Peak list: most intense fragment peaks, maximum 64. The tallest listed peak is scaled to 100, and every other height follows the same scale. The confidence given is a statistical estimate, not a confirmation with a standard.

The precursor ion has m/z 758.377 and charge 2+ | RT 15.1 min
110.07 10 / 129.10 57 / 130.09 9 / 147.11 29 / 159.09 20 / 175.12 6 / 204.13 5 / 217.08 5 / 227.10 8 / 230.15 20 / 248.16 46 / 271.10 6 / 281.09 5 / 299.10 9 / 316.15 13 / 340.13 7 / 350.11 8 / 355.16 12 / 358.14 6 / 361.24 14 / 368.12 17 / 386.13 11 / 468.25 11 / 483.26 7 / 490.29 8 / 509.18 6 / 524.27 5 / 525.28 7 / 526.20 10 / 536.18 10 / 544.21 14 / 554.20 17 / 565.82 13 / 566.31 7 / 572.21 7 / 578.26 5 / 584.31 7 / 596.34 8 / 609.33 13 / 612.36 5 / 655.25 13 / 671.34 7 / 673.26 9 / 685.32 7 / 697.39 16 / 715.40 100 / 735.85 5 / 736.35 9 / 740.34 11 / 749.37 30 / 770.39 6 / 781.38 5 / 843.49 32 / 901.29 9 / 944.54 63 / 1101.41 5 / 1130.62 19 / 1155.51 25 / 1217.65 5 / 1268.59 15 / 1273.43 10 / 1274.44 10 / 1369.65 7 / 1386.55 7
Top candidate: N[-17.0265]GGSSWTKPQEITK, probability 0.70; other, probability 0.30
Measured neutral mass: 1514.739 Da
Annotation: 715.40 y6 | 944.54 y8 | 129.10 y1-H2O | 248.16 y2 | 843.49 y7 | 749.37 precursor-H2O^2 | 147.11 y1 | 1155.51 b11 | 230.15 y2-H2O | 159.09 W immonium | 1130.62 y9 | 554.20 b6-H2O | 368.12 b5-H2O | 697.39 y6-H2O | 1268.59 b12 | 361.24 y3 | 609.33 y10^2 | 655.25 b7-H2O | 565.82 y9^2 | 355.16 int(PQE) | 468.25 int(PQEI) | 386.13 b5 | 130.09 y1-NH3 | 673.26 b7 | 299.10 b4 | 490.29 y4 | 685.32 b13^2 | 572.21 b6 | 483.26 int(KPQE) | 358.14 a5 | 271.10 a4 | 281.09 b4-H2O | 1217.65 y10

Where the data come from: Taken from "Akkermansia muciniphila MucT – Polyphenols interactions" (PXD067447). Origin (species): Akkermansia muciniphila ATCC BAA-835. Recorded for this sample: strain: MucT (ATCC BAA-835); material: cells; medium: basal medium; treatment: vehicle control; time: 21 h. The enzyme used for digestion was trypsin. Tandem mass spectra were obtained on Orbitrap Exploris 480 by means of HCD fragmentation.